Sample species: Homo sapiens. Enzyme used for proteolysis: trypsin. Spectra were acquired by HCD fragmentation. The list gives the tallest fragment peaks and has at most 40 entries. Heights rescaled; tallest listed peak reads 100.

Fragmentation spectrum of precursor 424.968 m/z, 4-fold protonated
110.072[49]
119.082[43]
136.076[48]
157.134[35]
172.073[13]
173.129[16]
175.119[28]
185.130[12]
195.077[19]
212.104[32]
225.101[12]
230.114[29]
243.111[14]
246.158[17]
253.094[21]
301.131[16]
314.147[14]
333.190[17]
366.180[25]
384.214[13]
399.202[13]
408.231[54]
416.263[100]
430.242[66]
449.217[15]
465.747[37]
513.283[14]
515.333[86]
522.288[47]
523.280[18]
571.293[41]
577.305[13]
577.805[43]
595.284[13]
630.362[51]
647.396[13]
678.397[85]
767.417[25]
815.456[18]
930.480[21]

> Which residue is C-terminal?
Arginine, i.e. R.

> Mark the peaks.
110.072 -> imm H; 136.076 -> imm Y; 157.134 -> a2; 175.119 -> y1; 185.130 -> b2; 243.111 -> internal NGA; 246.158 -> y2; 333.190 -> y3; 384.214 -> y7++; 430.242 -> y4; 465.747 -> y8++; 571.293 -> y10++; 630.362 -> y6; 767.417 -> y7; 930.480 -> y8

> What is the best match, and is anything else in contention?
ALNGAEPNYHSLPSAR - 99%

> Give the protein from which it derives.
Ragulator complex protein LAMTOR1 (LAMTOR1, Q6IAA8), residues 32 to 47.

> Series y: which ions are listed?
y1, y2, y3, y4, y6, y7, y8 and y10.

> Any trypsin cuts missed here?
Zero.

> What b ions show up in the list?
b2.